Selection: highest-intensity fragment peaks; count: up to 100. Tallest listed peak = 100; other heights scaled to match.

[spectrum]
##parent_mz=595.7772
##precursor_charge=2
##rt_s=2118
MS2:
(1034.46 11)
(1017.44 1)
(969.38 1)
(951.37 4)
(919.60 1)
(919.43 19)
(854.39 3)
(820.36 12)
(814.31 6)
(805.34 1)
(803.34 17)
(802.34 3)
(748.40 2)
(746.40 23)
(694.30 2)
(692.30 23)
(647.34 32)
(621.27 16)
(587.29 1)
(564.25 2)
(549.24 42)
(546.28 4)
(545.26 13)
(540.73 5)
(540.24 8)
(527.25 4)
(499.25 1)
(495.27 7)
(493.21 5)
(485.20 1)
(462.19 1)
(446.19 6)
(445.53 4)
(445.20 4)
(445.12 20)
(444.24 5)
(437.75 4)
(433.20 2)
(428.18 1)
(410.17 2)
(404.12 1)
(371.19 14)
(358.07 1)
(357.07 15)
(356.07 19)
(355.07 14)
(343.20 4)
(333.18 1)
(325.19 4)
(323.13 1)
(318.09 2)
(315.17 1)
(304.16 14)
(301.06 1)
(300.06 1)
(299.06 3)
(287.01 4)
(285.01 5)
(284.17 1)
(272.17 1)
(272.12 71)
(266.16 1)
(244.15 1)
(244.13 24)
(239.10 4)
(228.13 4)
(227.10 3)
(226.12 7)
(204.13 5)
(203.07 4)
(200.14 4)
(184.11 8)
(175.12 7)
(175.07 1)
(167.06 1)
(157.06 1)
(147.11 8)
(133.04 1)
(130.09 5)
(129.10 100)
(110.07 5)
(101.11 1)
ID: [Carbamidomethyl]-VDVQAGAC[Carbamidomethyl]EGK [probable, 85%]; or something unlisted [unlikely, 15%]
Monoisotopic mass: 1189.5397 Da
Bond coverage: 10 of 10
Order not shown by the fragments: none
Labelled peaks: 129.10 a1; 272.12 b2; 244.13 a2; 692.30 y7; 919.43 y9; 803.34 y8-NH3; 621.27 y6; 371.19 b3; 820.36 y8; 1034.46 y10; 147.11 y1; 204.13 y2; 493.21 y4; 130.09 y1-NH3; 343.20 a3; 200.14 internal VQ-CO; 228.13 internal VQ; 564.25 y5; 499.25 b4; 133.04 C(cam) immonium; 1017.44 y10-NH3; 315.17 y3-H2O; 333.18 y3; 101.11 K immonium

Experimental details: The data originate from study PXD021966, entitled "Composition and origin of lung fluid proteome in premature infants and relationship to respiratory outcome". Sample organism: Homo sapiens. Recorded for this sample: material: blood plasma; clinical group: intubated premature infant with lung injury. Digest: trypsin. Instrument and fragmentation method: Q Exactive, HCD.